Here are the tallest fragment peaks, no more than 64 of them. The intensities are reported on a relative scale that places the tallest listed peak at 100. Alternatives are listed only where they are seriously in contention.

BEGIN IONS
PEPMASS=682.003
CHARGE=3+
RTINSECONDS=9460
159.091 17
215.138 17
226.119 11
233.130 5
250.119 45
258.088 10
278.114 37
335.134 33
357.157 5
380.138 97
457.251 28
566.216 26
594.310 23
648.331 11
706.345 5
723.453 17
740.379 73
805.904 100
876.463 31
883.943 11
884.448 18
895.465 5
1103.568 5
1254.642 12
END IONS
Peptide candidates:
1) NYGVPC(+57.02)VFSSEQLRYPK [90%]
Mods: carbamidomethylation on C6
Explained intensity: 41%
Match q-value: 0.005
From protein: tRNA threonylcarbamoyladenosine dehydratase (tcdA, Q88MP3)
Organism: Pseudomonas putida
Observed mass: 2042.987 Da
Stretches of unproven order: N1-Y2, P5-V7, F8-K17
Marked peaks: 250.119 (a2+), 278.114 (b2+), 335.134 (b3+), 357.157 (VPC(+57.02) internal), 805.904 (y13++), 883.943 (y15++), 884.448 (y15++ isotope), 1254.642 (y10+)

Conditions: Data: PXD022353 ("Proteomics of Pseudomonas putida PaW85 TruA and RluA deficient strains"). This sample is of Pseudomonas putida KT2440 origin. Sample details: strain: PaW85 (KT2440 isogenic); material: whole cells; genotype: truA deletion; medium: M9 glucose + casamino acids; time: mid-log phase. The proteins underwent trypsin digestion. These spectra were measured on LTQ Orbitrap XL.